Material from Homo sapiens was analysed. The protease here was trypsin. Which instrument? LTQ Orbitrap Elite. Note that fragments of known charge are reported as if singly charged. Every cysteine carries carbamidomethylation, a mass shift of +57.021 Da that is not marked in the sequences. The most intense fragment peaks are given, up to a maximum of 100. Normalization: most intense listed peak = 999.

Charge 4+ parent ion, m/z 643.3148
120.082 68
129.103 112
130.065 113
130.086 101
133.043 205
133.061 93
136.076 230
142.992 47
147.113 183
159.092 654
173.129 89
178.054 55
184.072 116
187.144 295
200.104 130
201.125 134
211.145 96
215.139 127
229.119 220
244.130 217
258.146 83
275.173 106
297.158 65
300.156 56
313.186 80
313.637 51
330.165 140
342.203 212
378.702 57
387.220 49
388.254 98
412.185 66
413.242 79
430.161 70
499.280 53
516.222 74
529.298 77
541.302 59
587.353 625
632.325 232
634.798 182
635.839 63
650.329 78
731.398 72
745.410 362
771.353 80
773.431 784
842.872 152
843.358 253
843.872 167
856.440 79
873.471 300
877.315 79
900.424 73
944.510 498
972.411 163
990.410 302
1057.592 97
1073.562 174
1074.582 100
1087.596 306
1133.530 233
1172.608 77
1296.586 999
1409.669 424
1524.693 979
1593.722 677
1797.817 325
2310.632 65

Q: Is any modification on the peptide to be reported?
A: None.

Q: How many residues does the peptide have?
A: Number of residues: 21.

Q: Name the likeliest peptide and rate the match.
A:
* TADKPHPQEEYLDCLWAQIQK [very strong]

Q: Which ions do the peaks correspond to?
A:
147.113,y1
275.173,y2
388.254,y3
587.353,y5
773.431,y6
387.220,y6 2+
650.329,b6
1133.530,b10
1296.586,b11
1409.669,b12
1524.693,b13
842.872,b14 2+
1797.817,b15
129.103,y1-H2O
130.086,y1-NH3
258.146,y2-NH3
499.280,y4-NH3
378.702,y6-NH3 2+
632.325,b6-H2O
200.104,int AQ
201.125,int LD-CO
229.119,int LD
244.130,int DK
313.186,int AQI
133.043,Imm-C(cam)
136.076,Imm-Y
159.092,Imm-W

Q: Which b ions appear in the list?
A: b6, b10, b11, b12, b13, b14 and b15.

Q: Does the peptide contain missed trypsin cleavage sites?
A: No missed sites.

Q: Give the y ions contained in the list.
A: y1, y2, y3, y5 and y6.

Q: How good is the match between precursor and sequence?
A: Calculation gives m/z 643.3141, hence an error of +1.2 ppm.